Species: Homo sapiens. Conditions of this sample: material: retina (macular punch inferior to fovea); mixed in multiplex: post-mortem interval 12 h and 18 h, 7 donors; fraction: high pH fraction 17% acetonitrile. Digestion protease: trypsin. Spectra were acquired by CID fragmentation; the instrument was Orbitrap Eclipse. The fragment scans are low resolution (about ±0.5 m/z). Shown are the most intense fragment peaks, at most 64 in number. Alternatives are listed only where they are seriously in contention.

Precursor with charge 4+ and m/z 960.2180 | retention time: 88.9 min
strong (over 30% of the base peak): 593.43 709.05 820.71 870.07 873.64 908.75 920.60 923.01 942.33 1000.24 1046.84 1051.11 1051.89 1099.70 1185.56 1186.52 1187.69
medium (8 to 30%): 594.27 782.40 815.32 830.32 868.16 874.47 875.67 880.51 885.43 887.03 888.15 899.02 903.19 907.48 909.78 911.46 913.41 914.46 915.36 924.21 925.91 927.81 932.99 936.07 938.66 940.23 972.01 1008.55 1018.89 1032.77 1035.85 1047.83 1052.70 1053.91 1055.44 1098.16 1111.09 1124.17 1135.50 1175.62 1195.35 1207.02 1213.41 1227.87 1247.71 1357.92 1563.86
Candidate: [TMTpro]-LGLGIDEDEVAAEEPN[Deamidated]AAVPDEIPPLEGDEDASR
Match probability: 30%
Other contenders: [TMTpro]-LGLGIDEDEVAAEEPNAAVPDEIPPLEGDEDASR isolated at M+1 [5%]
What each peak is (top candidate):
- y11, 1185.56
- y11^2+, 593.43
- y15^2+, 820.71
- y16^2+ +V, 870.07
- y20^2+, 1046.84
- b6, 873.64
- b11^2+, 709.05